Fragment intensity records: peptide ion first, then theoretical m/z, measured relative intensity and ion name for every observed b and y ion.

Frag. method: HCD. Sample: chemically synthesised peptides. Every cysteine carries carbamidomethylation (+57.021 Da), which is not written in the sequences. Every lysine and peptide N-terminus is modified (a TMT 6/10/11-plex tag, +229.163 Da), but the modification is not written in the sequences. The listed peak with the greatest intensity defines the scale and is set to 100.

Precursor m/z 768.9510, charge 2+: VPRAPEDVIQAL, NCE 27
329.239;22[b1+] 497.780;44[b7++] 603.856;22[b9++] 667.885;100[b10++] 703.404;78[b11++] 1206.704;11[b9+]
1208.663;11[y11+]

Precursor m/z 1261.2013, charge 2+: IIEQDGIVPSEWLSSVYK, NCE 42
343.254;100[b1+] 376.276;44[y1+] 456.338;47[b2+] 539.339;46[y2+] 585.381;40[b3+] 638.407;12[y3+]
713.440;13[b4+] 725.440;14[y4+] 812.472;18[y5+] 828.466;46[b5+] 885.488;57[b6+] 925.556;8[y6+]
998.572;31[b7+] 1097.640;16[b8+] 1111.635;5[y7+] 1327.710;1[y9+] 1410.768;1[b11+] 1424.762;9[y10+]

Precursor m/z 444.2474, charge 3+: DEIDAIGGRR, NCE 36
175.119;26[y1+] 194.624;1[y3++] 223.135;4[y4++] 279.677;7[y5++] 315.196;46[y6++] 345.197;14[b1+]
372.709;4[y7++] 388.242;3[y3+] 429.251;12[y8++] 445.263;30[y4+] 474.240;52[b2+] 493.773;8[y9++]
558.347;6[y5+] 578.812;3[b9++] 587.324;24[b3+] 629.384;6[y6+] 702.351;100[b4+] 744.411;4[y7+]
773.388;27[b5+] 1000.515;1[b8+]

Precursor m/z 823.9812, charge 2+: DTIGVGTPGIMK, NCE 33
345.197;100[b1+] 376.276;75[y1+] 446.245;47[b2+] 507.316;26[y2+] 559.329;26[b3+] 616.350;50[b4+]
677.422;6[y4+] 715.419;24[b5+] 772.440;17[b6+] 774.474;56[y5+] 873.488;19[b7+] 875.522;7[y6+]
932.544;21[y7+] 1027.562;4[b9+] 1031.612;3[y8+] 1088.634;13[y9+] 1302.765;4[y11+]

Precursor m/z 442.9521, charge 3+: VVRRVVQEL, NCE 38
132.102;100[y1+] 292.708;12[b3++] 329.239;18[b1+] 370.758;29[b4++] 420.292;12[b5++] 428.307;12[b2+]
469.827;94[b6++] 533.856;29[b7++] 598.377;12[b8++]

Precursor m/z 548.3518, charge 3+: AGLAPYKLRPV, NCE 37
215.139;74[y2+] 301.207;26[b1+] 358.229;26[b2+] 371.240;7[y3+] 471.313;81[b3+] 484.324;12[y4+]
551.353;53[y7++] 580.366;100[b7++] 586.871;23[y8++] 636.908;49[b8++] 643.413;9[y9++] 671.924;47[y10++]
714.958;5[b9++] 802.466;5[b6+] 841.582;5[y5+] 1004.645;5[y6+] 1101.698;28[y7+] 1172.735;9[y8+]

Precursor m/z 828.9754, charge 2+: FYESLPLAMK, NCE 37
376.276;21[y1+] 377.239;25[b1+] 507.316;19[y2+] 540.302;15[b2+] 559.328;2[y8++] 578.353;24[y3+]
669.345;32[b3+] 691.437;6[y4+] 756.377;60[b4+] 788.490;100[y5+] 869.461;52[b5+] 901.574;11[y6+]
966.513;4[b6+] 988.606;16[y7+] 1079.597;13[b7+] 1117.649;10[y8+] 1150.635;12[b8+] 1280.712;14[y9+]
1281.675;9[b9+]

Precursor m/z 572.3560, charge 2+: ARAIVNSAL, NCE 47
132.102;67[y1+] 203.139;25[y2+] 301.207;20[b1+] 321.218;37[b4++] 370.753;29[b5++] 427.774;100[b6++]
471.290;27[b7++] 506.809;4[b8++] 528.346;24[b3+] 641.430;29[b4+] 740.498;18[b5+] 854.541;24[b6+]
941.573;6[b7+]